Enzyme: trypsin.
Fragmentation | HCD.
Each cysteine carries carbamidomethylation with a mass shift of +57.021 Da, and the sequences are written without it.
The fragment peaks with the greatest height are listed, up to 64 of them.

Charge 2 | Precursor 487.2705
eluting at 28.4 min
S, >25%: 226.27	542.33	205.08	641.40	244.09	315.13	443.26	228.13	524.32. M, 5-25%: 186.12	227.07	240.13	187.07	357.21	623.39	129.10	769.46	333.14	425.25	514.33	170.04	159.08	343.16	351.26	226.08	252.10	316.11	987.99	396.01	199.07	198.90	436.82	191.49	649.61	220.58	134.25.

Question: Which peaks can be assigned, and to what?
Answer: {"205.08": "y2 +DA", "333.14": "y3 +Q", "186.12": "b2 +GK", "443.26": "b5 +GTV", "542.33": "b6 +V", "641.40": "b7 +V", "769.46": "b8 +Q", "187.07": "y2-H2O", "315.13": "y3-H2O", "316.11": "y3-NH3", "425.25": "b5-H2O", "524.32": "b6-H2O", "623.39": "b7-H2O", "514.33": "a6", "159.08": "int. GT", "228.13": "int. VQ", "244.09": "int. QD", "343.16": "int. VQD", "357.21": "int. GTVV"}

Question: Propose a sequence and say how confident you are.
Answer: GKGTVVVQDA
Match confidence: 99%

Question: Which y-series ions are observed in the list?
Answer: y2 and y3.

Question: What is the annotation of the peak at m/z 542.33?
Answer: The signal at m/z 542.33 is annotated b6: the first 6 residues (GKGTVV), charge 1+.

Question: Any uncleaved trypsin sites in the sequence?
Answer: Missed cleavage count: 1; located after K2.